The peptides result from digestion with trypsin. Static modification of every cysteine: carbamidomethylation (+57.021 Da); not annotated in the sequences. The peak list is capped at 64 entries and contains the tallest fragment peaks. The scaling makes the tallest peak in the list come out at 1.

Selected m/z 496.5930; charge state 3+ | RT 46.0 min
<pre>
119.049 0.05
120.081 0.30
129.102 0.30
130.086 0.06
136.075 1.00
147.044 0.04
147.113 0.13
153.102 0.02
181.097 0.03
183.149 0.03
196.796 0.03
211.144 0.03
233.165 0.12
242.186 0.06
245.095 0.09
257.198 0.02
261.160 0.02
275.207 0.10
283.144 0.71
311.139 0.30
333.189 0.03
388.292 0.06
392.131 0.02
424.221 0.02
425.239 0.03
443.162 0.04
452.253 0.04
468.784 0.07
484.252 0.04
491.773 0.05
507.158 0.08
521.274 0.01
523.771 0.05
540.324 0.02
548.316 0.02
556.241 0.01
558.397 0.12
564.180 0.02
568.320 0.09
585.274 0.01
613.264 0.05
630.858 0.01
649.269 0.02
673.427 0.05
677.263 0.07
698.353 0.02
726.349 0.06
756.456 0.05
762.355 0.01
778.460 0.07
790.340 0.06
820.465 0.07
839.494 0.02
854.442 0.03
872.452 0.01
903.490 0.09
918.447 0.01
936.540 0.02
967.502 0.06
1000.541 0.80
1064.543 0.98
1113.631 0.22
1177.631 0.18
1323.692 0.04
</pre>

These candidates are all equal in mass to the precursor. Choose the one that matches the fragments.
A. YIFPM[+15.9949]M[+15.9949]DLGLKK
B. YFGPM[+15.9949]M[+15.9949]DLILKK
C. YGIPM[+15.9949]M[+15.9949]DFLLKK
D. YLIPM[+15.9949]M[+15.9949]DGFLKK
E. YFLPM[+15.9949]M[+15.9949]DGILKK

E - YFLPM[+15.9949]M[+15.9949]DGILKK. Matches among the b and y ions: 11 for A, 5 for B, 3 for C, 4 for D and 13 for E.

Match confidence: near certain, 99%
Fragment annotation: immonium F = 120.081, y1-H2O = 129.102, y1-NH3 = 130.086, immonium Y = 136.075, y1 = 147.113, internal LP-CO = 183.149, internal LP = 211.144, internal FL-CO = 233.165, internal LK = 242.186, internal PM[+15.9949] = 245.095, y2-H2O = 257.198, internal FL = 261.160, y2 = 275.207, a2 = 283.144, b2 = 311.139, y3 = 388.292, internal PM[+15.9949]M[+15.9949] = 392.131, b3 = 424.221, y8-CH4SO(2+) = 452.253, y8(2+) = 484.252, internal PM[+15.9949]M[+15.9949]D = 507.158, b4 = 521.274, y9-H2O(2+) = 523.771, y5 = 558.397, internal PM[+15.9949]M[+15.9949]DG = 564.180, y6 = 673.427, internal PM[+15.9949]M[+15.9949]DGI = 677.263, y7-CH4SO = 756.456, y7 = 820.465, y8-CH4SO = 903.490, y8 = 967.502, y9 = 1064.543, y10-CH4SO = 1113.631, y10 = 1177.631